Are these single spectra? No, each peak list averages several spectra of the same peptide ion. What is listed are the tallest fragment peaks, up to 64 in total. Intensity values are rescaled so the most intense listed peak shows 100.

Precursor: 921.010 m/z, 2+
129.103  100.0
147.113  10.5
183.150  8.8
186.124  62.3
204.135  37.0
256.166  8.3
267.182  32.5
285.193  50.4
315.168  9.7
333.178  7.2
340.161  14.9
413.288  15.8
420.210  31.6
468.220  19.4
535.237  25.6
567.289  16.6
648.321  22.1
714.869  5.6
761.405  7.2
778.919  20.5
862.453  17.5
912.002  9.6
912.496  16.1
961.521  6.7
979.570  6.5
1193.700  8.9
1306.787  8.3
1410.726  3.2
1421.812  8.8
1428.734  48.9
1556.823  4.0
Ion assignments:
y1	147.113
y2	204.135
y3	333.178
y4	420.210
y5	535.237
y6	648.321
y7	761.405
y8	862.453
y9	961.521
y13	1428.734
y13 2+	714.869
y14	1556.823
y14 2+	778.919
b2	186.124
b3	285.193
b4	413.288
b9	979.570
b11	1193.700
b12	1306.787
b13	1421.812
y1-H2O	129.103
y3-H2O	315.168
y13-H2O	1410.726
b3-H2O	267.182
prec-H2O 2+	912.002
prec-NH3 2+	912.496
int. PNQ	340.161
int. PNQQ	468.220
int. PNQQV	567.289
Peptide: GKVKPNQQVTIIDSEGK (0.99)
Formula: C79H137N23O27
Calculated mass: 1840.0054 Da
Share of listed intensity explained: 97%
Protein match: Large ribosomal subunit assembly factor BipA (bipA, P0DTT0)
Species: Escherichia coli
Order not fixed by the main ion series: G1-K2, P5-Q8

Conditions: The analysed material came from Escherichia coli. Fragmentation was done with HCD.